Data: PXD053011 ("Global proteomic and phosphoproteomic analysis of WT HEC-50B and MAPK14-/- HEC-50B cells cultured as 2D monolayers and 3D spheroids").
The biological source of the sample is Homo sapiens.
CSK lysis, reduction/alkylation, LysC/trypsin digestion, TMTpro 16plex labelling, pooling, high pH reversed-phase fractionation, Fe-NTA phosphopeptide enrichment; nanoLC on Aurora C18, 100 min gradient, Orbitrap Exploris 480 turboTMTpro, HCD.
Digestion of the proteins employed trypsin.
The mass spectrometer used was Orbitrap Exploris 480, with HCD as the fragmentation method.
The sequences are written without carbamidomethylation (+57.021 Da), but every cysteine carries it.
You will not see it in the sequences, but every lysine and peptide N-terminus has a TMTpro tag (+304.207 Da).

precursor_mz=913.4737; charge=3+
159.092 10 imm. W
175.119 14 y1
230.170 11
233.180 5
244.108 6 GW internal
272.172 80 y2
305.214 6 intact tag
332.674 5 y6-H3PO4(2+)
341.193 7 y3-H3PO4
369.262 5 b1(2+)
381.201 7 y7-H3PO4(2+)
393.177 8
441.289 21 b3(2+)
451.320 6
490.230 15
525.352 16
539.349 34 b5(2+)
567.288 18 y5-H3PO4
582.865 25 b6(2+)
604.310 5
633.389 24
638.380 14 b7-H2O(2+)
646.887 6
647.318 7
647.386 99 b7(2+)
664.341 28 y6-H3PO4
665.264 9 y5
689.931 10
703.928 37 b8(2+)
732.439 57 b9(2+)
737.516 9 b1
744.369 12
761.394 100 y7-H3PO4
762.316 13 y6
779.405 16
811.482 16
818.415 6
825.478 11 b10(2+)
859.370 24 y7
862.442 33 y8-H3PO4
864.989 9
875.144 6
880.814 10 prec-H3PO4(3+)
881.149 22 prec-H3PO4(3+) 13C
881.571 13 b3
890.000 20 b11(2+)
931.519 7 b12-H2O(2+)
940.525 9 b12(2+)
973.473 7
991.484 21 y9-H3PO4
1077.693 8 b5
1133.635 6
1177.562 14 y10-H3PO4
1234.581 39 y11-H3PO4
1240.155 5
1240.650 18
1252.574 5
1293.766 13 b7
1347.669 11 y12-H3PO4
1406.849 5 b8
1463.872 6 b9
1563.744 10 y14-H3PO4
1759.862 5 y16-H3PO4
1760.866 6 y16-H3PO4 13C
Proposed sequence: KGSPVSEIGWETPPPES(ph)PR (99%)
Modified residues: phosphorylation on S17
Molecular formula: C107[13C]14H191N26[15N]4O39P
Bonds covered: 14 of 18
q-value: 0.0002
Protein's organism: Homo sapiens